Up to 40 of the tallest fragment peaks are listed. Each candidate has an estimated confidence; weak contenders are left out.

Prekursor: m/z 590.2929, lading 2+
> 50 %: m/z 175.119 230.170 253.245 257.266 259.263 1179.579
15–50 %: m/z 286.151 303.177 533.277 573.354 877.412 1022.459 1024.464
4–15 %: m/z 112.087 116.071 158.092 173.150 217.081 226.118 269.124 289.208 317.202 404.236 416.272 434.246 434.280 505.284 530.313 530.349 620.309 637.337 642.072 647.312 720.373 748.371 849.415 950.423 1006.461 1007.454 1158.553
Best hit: [TMT6plex]-SSESQEQR
Match confidence: almost certain
Modifications: a TMT 6/10/11-plex tag on the N-terminus
Calculated mass: 1178.5730 Da
Error: -1.5 ppm
Share of listed intensity explained: 48%
Bond coverage: 7 of 7
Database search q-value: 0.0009
Neutral mass: 1178.571 Da
Peak identities:
imm. R-NH3	112.087
y1-NH3+	158.092
y1+	175.119
cleaved tag	230.170
y2-NH3+	286.151
a1+	289.208
y2+	303.177
b1+	317.202
b2+	404.236
a3+	505.284
b3+	533.277
b4+	620.309
y5+	647.312
a5+	720.373
b5+	748.371
a6+	849.415
b6+	877.412
precursor+	1179.579

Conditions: Sample: Lathyrus oleraceus subsp. oleraceus. Sample details: material: seed protein isolate. Proteolysis was carried out with trypsin. These spectra were measured on Q Exactive.